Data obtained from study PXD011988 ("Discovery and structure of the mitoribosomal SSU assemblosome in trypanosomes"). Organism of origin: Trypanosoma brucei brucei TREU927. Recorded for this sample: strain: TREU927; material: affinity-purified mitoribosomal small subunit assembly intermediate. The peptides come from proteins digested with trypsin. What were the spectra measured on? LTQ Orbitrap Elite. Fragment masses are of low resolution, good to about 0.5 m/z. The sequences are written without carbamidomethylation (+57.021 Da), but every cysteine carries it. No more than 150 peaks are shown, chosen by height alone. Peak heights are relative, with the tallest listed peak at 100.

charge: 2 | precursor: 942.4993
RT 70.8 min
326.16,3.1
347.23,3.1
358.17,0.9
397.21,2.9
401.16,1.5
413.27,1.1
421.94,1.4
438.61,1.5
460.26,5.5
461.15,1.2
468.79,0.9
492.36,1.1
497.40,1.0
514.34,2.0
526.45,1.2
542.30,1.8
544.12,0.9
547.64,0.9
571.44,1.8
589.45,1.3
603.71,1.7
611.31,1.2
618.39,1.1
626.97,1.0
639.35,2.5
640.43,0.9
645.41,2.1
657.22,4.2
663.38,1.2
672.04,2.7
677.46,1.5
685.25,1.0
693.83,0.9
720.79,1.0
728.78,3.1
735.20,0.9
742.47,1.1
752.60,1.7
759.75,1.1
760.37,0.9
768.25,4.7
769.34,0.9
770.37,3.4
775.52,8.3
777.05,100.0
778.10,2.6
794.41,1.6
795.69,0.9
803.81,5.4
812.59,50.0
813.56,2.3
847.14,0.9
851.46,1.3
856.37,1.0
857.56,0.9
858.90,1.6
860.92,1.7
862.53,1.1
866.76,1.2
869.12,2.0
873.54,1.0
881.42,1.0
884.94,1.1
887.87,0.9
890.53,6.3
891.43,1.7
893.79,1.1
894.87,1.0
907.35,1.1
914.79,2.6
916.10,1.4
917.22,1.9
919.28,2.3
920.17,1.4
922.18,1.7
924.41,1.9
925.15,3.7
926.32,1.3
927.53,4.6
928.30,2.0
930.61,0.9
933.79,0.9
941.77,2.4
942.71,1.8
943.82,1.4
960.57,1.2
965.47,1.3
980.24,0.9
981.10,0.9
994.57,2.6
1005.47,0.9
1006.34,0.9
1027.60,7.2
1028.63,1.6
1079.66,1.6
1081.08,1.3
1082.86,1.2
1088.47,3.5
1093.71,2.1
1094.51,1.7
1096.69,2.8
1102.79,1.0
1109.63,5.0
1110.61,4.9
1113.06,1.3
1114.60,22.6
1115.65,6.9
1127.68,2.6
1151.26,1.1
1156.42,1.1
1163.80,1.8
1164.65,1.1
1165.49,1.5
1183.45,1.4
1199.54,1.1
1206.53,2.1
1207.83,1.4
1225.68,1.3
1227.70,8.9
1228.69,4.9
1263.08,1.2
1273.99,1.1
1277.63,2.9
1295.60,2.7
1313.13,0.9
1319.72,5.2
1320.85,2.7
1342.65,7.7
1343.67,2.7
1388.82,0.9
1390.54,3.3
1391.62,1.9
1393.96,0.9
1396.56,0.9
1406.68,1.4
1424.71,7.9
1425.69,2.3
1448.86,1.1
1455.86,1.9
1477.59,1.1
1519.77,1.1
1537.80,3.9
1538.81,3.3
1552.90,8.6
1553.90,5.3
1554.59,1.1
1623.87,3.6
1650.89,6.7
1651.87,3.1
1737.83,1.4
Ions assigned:
  347.23 y3
  460.26 y4
  775.52 y6
  890.53 y7
  1027.60 y8
  1114.60 y9
  1227.70 y10
  1342.65 y11
  672.04 y11²⁺
  1552.90 y13
  777.05 y13²⁺
  1623.87 y14
  812.59 y14²⁺
  770.37 b7
  994.57 b9
  1109.63 b10
  1295.60 b11
  1424.71 b12
  1537.80 b13
  1650.89 b14
  1096.69 y9-H2O
  639.35 b6-H2O
  1277.63 b11-H2O
  461.15 y4 M+1
  640.43 b6-H2O M+1
  891.43 y7 M+1
  1028.63 y8 M+1
  1115.65 y9 M+1
  1228.69 y10 M+1
  1343.67 y11 M+1
  1425.69 b12 M+1
  1538.81 b13 M+1
  1553.90 y13 M+1
  1651.87 b14 M+1
Candidate sequences: {"FLAPLDISHDWELLSK": "99%"}
Calculated mass: 1882.9829 Da | Mass error: +0.6 ppm | Backbone bonds with an ion: 12 of 15 | Protein match: Uncharacterized protein (30M24.350, Q586Q0) | Protein positions: 565-580 | Precursor neutral mass: 1882.984 Da